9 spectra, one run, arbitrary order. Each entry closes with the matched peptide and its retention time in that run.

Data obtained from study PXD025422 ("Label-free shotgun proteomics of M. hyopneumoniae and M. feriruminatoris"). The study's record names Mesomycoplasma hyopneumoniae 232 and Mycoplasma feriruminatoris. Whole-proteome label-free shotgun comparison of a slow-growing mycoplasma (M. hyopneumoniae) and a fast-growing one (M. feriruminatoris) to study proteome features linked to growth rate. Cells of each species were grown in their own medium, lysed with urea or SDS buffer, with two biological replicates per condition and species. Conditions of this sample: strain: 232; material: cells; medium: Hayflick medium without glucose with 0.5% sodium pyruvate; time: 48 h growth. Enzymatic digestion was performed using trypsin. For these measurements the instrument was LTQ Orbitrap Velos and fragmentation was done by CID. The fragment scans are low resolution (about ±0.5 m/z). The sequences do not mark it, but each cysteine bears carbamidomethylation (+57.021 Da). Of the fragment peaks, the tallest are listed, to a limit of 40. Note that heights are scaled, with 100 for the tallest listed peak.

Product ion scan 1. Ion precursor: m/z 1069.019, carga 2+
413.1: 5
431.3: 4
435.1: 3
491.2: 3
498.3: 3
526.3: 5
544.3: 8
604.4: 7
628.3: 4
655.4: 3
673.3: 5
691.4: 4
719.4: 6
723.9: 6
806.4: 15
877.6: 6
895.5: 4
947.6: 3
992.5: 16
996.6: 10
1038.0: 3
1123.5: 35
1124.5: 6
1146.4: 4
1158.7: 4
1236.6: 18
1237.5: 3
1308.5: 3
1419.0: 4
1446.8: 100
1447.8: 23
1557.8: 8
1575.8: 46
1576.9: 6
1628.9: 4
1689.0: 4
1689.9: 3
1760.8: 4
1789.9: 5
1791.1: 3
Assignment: EFATIEPIIMDASDINAMR (confidence 99%)
Ion assignments:
m/z 491.2: y4
m/z 604.4: y5
m/z 719.4: y6
m/z 806.4: y7
m/z 877.6: y8
m/z 992.5: y9
m/z 1123.5: y10
m/z 1236.6: y11
m/z 1446.8: y13
m/z 723.9: y13++
m/z 1575.8: y14
m/z 1689.0: y15
m/z 1789.9: y16
m/z 895.5: y16++
m/z 691.4: b6
m/z 1760.8: b16
m/z 1557.8: y14-H2O
m/z 431.3: b4-H2O
m/z 544.3: b5-H2O
m/z 673.3: b6-H2O
m/z 996.6: b9-H2O
m/z 1628.9: b15-H2O
m/z 1124.5: y10 13C
m/z 1237.5: y11 13C
m/z 1447.8: y13 13C
m/z 1576.9: y14 13C
m/z 1689.9: y15 13C
m/z 1791.1: y16 13C
Retention time: 104.2 min

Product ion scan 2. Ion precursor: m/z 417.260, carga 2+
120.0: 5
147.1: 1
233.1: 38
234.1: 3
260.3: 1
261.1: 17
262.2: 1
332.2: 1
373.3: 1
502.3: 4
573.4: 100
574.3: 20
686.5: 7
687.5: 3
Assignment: FLAEILK (confidence 99%)
Ion assignments:
m/z 147.1: y1
m/z 260.3: y2
m/z 373.3: y3
m/z 502.3: y4
m/z 573.4: y5
m/z 686.5: y6
m/z 261.1: b2
m/z 332.2: b3
m/z 574.3: b5
m/z 233.1: a2
Retention time: 72.4 min

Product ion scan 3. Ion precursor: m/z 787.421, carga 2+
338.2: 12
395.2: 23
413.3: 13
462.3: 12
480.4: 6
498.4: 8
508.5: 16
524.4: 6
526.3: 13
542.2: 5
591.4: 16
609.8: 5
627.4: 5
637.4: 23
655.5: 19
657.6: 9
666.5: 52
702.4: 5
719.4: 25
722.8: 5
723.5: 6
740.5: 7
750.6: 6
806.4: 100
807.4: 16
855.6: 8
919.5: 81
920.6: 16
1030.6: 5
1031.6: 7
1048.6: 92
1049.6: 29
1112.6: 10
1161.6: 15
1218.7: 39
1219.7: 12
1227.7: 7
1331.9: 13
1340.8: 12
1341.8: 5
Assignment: EILGLELSQEDISK (confidence 99%)
Ion assignments:
m/z 462.3: y4
m/z 591.4: y5
m/z 719.4: y6
m/z 806.4: y7
m/z 919.5: y8
m/z 1048.6: y9
m/z 1161.6: y10
m/z 1218.7: y11
m/z 609.8: y11++
m/z 1331.9: y12
m/z 666.5: y12++
m/z 413.3: b4
m/z 526.3: b5
m/z 655.5: b6
m/z 855.6: b8
m/z 1112.6: b10
m/z 1227.7: b11
m/z 1340.8: b12
m/z 702.4: y6-NH3
m/z 1030.6: y9-H2O
m/z 1031.6: y9-NH3
m/z 657.6: y12-H2O++
m/z 338.2: b3-H2O
m/z 395.2: b4-H2O
m/z 508.5: b5-H2O
m/z 637.4: b6-H2O
m/z 750.6: b7-H2O
m/z 498.4: a5
m/z 627.4: a6
m/z 740.5: a7
m/z 807.4: y7 13C
m/z 920.6: y8 13C
m/z 1049.6: y9 13C
m/z 1219.7: y11 13C
m/z 1341.8: b12 13C
Retention time: 81.5 min

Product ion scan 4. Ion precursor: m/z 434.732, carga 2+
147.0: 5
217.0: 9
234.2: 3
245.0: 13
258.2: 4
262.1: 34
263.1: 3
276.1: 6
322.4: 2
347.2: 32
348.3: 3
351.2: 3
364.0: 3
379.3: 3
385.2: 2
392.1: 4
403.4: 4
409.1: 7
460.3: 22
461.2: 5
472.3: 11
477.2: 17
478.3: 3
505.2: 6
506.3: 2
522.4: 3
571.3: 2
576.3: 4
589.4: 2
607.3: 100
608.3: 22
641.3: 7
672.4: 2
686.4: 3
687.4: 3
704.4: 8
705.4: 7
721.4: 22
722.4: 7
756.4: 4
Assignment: FNFLAEK (confidence 99%)
Ion assignments:
m/z 147.0: y1
m/z 276.1: y2
m/z 347.2: y3
m/z 460.3: y4
m/z 607.3: y5
m/z 721.4: y6
m/z 262.1: b2
m/z 409.1: b3
m/z 522.4: b4
m/z 258.2: y2-H2O
m/z 245.0: b2-NH3
m/z 392.1: b3-NH3
m/z 505.2: b4-NH3
m/z 576.3: b5-NH3
m/z 234.2: a2
m/z 704.4: b6-H2O or y6-NH3
m/z 461.2: y4 13C
m/z 506.3: b4-NH3 13C
m/z 608.3: y5 13C
Retention time: 66.9 min

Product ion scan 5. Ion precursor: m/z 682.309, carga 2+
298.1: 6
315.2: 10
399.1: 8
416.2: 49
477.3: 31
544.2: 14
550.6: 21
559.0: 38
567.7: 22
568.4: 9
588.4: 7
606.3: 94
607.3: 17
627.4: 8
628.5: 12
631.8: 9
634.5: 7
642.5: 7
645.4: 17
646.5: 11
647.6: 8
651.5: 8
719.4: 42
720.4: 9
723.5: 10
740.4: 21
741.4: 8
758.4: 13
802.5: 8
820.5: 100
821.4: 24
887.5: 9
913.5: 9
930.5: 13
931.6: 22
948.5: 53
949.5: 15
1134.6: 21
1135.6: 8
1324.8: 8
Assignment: NDWQTIEDQSK (confidence 99%)
Ion assignments:
m/z 477.3: y4
m/z 606.3: y5
m/z 719.4: y6
m/z 820.5: y7
m/z 948.5: y8
m/z 1134.6: y9
m/z 567.7: y9++
m/z 416.2: b3
m/z 544.2: b4
m/z 645.4: b5
m/z 758.4: b6
m/z 887.5: b7
m/z 588.4: y5-H2O
m/z 802.5: y7-H2O
m/z 930.5: y8-H2O
m/z 931.6: y8-NH3
m/z 559.0: y9-H2O++
m/z 399.1: b3-NH3
m/z 627.4: b5-H2O
m/z 740.4: b6-H2O
m/z 607.3: y5 13C
m/z 720.4: y6 13C
m/z 821.4: y7 13C
m/z 949.5: y8 13C
m/z 1135.6: y9 13C
Retention time: 54.3 min

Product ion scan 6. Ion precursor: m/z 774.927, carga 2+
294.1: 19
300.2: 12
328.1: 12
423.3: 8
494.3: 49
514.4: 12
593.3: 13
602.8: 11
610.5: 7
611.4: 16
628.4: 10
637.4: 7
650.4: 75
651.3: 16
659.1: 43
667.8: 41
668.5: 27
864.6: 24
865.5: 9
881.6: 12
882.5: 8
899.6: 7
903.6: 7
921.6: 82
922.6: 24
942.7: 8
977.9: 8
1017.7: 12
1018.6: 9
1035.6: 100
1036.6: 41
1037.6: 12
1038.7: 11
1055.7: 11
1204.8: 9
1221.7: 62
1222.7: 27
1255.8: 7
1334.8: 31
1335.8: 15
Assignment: TILWNGTLGVAEFK (confidence 99%)
Ion assignments:
m/z 294.1: y2
m/z 423.3: y3
m/z 494.3: y4
m/z 593.3: y5
m/z 650.4: y6
m/z 864.6: y8
m/z 921.6: y9
m/z 1035.6: y10
m/z 1221.7: y11
m/z 1334.8: y12
m/z 667.8: y12++
m/z 328.1: b3
m/z 514.4: b4
m/z 628.4: b5
m/z 899.6: b8
m/z 1055.7: b10
m/z 1255.8: b12
m/z 903.6: y9-H2O
m/z 610.5: b5-H2O
m/z 668.5: b6-NH3
m/z 881.6: b8-H2O
m/z 300.2: a3
m/z 611.4: b5-NH3 or y11++
m/z 651.3: y6 13C
m/z 865.5: y8 13C
m/z 922.6: y9 13C
m/z 1036.6: y10 13C
m/z 1222.7: y11 13C
m/z 1335.8: y12 13C
Retention time: 93.6 min

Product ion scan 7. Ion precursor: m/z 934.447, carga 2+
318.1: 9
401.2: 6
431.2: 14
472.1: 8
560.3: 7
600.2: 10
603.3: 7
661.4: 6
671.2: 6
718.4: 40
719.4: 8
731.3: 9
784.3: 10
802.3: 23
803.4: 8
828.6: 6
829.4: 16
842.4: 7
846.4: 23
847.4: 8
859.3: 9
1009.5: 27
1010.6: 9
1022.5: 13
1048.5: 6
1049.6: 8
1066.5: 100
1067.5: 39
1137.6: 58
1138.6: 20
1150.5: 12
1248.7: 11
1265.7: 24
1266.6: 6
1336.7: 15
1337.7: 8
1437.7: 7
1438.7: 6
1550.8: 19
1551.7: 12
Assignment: AISEMAQAGYQGTEIGNK (confidence 99%)
Ion assignments:
m/z 318.1: y3
m/z 431.2: y4
m/z 560.3: y5
m/z 661.4: y6
m/z 718.4: y7
m/z 846.4: y8
m/z 1009.5: y9
m/z 1066.5: y10
m/z 1137.6: y11
m/z 1265.7: y12
m/z 1336.7: y13
m/z 401.2: b4
m/z 603.3: b6
m/z 731.3: b7
m/z 802.3: b8
m/z 859.3: b9
m/z 1022.5: b10
m/z 1150.5: b11
m/z 1437.7: b14
m/z 1550.8: b15
m/z 828.6: y8-H2O
m/z 829.4: y8-NH3
m/z 1048.5: y10-H2O
m/z 1049.6: y10-NH3
m/z 1248.7: y12-NH3
m/z 784.3: b8-H2O
m/z 719.4: y7 13C
m/z 803.4: b8 13C
m/z 847.4: y8 13C
m/z 1010.6: y9 13C
m/z 1067.5: y10 13C
m/z 1138.6: y11 13C
m/z 1266.6: y12 13C
m/z 1337.7: y13 13C
m/z 1438.7: b14 13C
m/z 1551.7: b15 13C
Retention time: 57.0 min

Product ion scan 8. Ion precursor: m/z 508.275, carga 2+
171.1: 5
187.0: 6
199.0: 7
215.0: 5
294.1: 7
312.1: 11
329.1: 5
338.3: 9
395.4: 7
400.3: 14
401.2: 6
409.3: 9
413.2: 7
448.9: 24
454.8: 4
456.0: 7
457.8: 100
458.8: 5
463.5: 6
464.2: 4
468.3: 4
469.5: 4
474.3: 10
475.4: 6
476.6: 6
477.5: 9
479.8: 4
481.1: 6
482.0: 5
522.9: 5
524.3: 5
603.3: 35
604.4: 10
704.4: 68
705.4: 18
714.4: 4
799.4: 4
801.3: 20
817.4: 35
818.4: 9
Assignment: TPLTEQQAK (confidence 99%)
Ion assignments:
m/z 474.3: y4
m/z 603.3: y5
m/z 704.4: y6
m/z 817.4: y7
m/z 409.3: y7++
m/z 457.8: y8++
m/z 199.0: b2
m/z 312.1: b3
m/z 413.2: b4
m/z 329.1: y3-NH3
m/z 799.4: y7-H2O
m/z 400.3: y7-H2O++
m/z 448.9: y8-H2O++
m/z 294.1: b3-H2O
m/z 524.3: b5-H2O
m/z 171.1: a2
m/z 604.4: y5 13C
m/z 705.4: y6 13C
m/z 818.4: y7 13C
Retention time: 23.0 min

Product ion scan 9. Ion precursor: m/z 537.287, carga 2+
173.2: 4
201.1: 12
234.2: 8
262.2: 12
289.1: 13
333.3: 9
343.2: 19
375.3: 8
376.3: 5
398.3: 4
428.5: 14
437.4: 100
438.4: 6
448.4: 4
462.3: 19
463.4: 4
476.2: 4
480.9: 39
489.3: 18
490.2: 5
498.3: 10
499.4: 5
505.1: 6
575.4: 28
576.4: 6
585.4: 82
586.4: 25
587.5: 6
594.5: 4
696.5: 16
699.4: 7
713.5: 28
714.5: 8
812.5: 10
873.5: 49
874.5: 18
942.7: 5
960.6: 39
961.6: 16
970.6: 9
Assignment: ISCQPLLDK (confidence 99%)
Ion assignments:
m/z 262.2: y2
m/z 375.3: y3
m/z 585.4: y5
m/z 713.5: y6
m/z 873.5: y7
m/z 437.4: y7++
m/z 960.6: y8
m/z 480.9: y8++
m/z 201.1: b2
m/z 489.3: b4
m/z 699.4: b6
m/z 812.5: b7
m/z 696.5: y6-NH3
m/z 428.5: y7-H2O++
m/z 942.7: y8-H2O
m/z 343.2: b3-H2O
m/z 173.2: a2
m/z 333.3: a3
m/z 490.2: b4 13C
m/z 714.5: y6 13C
m/z 874.5: y7 13C
m/z 961.6: y8 13C
Retention time: 46.3 min